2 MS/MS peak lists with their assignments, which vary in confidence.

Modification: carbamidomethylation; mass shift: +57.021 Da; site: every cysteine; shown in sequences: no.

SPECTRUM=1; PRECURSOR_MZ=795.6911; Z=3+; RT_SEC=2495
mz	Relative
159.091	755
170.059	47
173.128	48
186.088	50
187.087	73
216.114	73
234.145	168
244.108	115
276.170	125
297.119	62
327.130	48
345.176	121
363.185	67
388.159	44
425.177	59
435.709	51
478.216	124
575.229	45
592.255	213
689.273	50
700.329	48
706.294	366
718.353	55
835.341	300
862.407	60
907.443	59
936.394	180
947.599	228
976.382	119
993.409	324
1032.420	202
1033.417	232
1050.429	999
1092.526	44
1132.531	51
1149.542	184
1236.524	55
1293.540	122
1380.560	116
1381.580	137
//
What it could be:
* FKEGQQSTVSGWGGTENNDESK 0.75
Precursor neutral mass: 2384.051 Da
Peak identities: 234.15: y2, 363.19: y3, 478.22: y4, 592.26: y5, 706.29: y6, 835.34: y7, 936.39: y8, 993.41: y9, 1050.43: y10, 1236.52: y11, 1293.54: y12, 1380.56: y13, 276.17: b2, 718.35: b6, 1092.53: b10, 1149.54: b11, 345.18: y3-H2O, 575.23: y5-NH3, 689.27: y6-NH3, 976.38: y9-NH3, 1032.42: y10-H2O, 1033.42: y10-NH3, 700.33: b6-H2O, 1132.53: b11-NH3, 186.09: int GQ, 216.11: int GW-CO, 244.11: int GW, 388.16: int SGWG, 159.09: immonium W

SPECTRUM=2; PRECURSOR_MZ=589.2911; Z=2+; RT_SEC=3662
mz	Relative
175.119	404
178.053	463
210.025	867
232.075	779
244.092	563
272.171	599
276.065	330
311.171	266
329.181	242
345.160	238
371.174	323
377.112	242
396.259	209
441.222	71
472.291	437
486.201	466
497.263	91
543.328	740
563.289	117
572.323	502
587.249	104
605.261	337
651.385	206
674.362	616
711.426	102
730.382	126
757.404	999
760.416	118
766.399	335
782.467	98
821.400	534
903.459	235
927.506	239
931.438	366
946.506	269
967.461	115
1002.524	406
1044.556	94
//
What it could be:
* GEGIM(+15.99)MASIPR 0.75
Precursor neutral mass: 1176.568 Da
Peak identities: 175.12: y1, 272.17: y2, 472.29: y4, 543.33: y5, 674.36: y6, 821.40: y7, 244.09: b3, 757.40: y7-CH4SO, 927.51: y9-CH4SO, 486.20: b5-H2O

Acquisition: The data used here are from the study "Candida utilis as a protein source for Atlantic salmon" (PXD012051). The sample was taken from Salmo salar. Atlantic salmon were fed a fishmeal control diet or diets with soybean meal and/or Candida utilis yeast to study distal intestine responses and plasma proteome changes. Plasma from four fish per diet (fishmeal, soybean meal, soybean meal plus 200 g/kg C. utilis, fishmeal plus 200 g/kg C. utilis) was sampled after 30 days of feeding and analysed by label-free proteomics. Plasma diluted to 40 µg protein, in-solution trypsin digestion, ZipTip C18 cleanup; nanoLC on 50 cm Acclaim PepMap C18 coupled to Q Exactive, DDA top-10 HCD, label-free MS1 quantification with MaxQuant. The protease here was trypsin. Instrument = Q Exactive.